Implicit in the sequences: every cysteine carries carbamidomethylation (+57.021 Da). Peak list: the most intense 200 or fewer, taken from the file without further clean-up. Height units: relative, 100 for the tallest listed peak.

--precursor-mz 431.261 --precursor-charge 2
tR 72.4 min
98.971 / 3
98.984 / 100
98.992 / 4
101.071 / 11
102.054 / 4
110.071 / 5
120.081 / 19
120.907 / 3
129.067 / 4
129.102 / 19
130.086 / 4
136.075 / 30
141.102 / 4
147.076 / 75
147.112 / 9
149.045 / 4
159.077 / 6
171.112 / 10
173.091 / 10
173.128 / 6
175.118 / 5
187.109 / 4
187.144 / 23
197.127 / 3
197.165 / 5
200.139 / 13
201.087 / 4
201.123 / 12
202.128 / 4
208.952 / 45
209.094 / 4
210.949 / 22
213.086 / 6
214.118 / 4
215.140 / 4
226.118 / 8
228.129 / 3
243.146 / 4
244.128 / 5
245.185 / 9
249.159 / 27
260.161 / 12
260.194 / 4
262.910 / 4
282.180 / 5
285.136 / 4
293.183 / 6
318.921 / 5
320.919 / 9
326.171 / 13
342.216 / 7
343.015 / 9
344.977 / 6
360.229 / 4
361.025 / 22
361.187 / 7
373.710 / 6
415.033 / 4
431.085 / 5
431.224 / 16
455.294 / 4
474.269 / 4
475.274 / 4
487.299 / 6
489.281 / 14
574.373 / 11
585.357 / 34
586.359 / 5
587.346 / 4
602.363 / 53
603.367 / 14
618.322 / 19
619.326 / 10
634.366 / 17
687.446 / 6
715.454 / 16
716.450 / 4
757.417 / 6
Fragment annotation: y2 147.076; y3 260.161; b2 243.146; b3 342.216; b4 489.281; b5 602.363; b6 715.454; y2-H2O 129.067; b2-NH3 226.118; a5 574.373; int. VFI 360.229; int. NVF 361.187; int. NVFI 474.269; immonium F 120.081; b5 isotope 603.367
Possible peptides:
#1 KNVFIIGA - 95%
PTMs: none; Formula: C41H68N10O10; Explained intensity: 27%; Measured neutral mass: 860.507 Da; Peptide ends: one end was not made by the enzyme

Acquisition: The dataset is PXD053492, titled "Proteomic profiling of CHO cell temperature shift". Biological source: Cricetulus griseus. The sample: strain: CHO-K1 (monoclonal antibody producing); material: cells; medium: SFM-II; treatment: temperature shift to 31 °C. Proteolysis was carried out with trypsin. Precursors were fragmented using HCD; instrument: Orbitrap Eclipse.